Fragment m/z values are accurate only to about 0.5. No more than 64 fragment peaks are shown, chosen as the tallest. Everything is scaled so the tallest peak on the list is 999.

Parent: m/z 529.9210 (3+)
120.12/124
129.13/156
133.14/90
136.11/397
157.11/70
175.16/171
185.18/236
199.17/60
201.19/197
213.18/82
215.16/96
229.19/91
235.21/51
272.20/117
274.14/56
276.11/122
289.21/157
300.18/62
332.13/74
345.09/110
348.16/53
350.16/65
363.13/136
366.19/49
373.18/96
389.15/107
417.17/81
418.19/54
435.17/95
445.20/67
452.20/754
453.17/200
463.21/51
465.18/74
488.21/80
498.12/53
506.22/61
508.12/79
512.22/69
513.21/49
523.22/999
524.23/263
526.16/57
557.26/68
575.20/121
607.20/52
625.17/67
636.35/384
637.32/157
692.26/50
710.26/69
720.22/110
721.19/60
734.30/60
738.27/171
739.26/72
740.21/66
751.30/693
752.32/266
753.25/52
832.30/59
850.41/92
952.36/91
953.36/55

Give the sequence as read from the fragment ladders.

The precursor at m/z 529.9210 with charge 3+ has a neutral mass of 1586.741 Da.

y series, C-terminal residue first, counted from water plus a proton (19.018):
y1 175.16: +156.14 = R
y2 289.21: +114.05 = N
y3 452.20: +162.99 = Y
y4 523.22: +71.02 = A
y5 636.35: +113.13 = L/I
y6 751.30: +114.95 = D
y7 850.41: +99.11 = V
The gap from the last y ion to the whole peptide (MH+) is 737.34, which corresponds to an unread stretch

b-ion ladder, read starting at the N-terminus, from a single proton (1.007):
b2 213.18: +212.17 = possibly D + P, or L/I + V (order not shown)
b3 373.18: +160.00 = C(+57.02)
b4 488.21: +115.03 = D
b5 575.20: +86.99 = S
b6 738.27: +163.07 = Y
b8 952.36: +214.09 = possibly D + V, or L/I + T (order not shown)

The steps fix (212.17 Da)C(cam)DSYVDLAYNR, where a mass stands for residues that they leave open. Leu and Ile weigh the same, so both are written L.

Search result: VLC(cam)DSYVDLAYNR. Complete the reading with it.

212.17: VL, 212.152 by calculation
The peptide's calculated mass is 1586.740 Da.

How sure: confident, 99%
Annotation:
136.11: imm Y
157.11: y1-H2O
175.16: y1
185.18: a2
213.18: b2
272.20: y2-NH3
289.21: y2
345.09: a3
373.18: b3
435.17: y3-NH3
452.20: y3
453.17: y3 M+1
488.21: b4
506.22: y4-NH3
523.22: y4
524.23: y4 M+1
557.26: b5-H2O
575.20: b5
636.35: y5
637.32: y5 M+1
734.30: y6-NH3
738.27: b6
739.26: b6 M+1
751.30: y6
752.32: y6 M+1
850.41: y7
952.36: b8
953.36: b8 M+1